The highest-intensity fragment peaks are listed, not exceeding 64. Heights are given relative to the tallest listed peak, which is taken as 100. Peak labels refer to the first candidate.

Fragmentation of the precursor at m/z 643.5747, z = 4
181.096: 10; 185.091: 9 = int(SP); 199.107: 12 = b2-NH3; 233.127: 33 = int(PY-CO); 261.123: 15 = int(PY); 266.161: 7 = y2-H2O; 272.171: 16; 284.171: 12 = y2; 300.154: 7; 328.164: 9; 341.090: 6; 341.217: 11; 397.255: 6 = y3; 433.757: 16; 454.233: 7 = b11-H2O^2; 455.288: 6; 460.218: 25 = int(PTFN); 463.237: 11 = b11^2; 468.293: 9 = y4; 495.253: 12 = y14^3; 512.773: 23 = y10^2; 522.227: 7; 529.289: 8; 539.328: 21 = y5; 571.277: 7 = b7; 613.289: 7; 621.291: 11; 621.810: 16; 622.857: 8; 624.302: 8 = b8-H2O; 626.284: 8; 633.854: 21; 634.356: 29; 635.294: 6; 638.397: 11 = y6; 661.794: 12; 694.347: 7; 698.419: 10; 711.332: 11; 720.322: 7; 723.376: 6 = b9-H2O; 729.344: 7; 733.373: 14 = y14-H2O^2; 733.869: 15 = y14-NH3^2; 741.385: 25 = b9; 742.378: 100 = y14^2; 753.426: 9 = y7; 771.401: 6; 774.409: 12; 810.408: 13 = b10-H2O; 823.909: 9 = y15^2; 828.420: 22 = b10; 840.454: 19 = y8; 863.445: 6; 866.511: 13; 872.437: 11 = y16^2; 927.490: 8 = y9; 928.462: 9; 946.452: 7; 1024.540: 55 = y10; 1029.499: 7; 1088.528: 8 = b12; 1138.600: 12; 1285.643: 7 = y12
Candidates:
#1 SKGGPGSAVSPYPTFNPSSDVAALHK - 99%
Theoretical neutral mass: 2570.2765 Da | Precursor mass error: -2.6 ppm | Organism: Homo sapiens

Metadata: Source organism: Homo sapiens. Sample details: material: glioblastoma cell line cells. MS2 fragmentation method: HCD.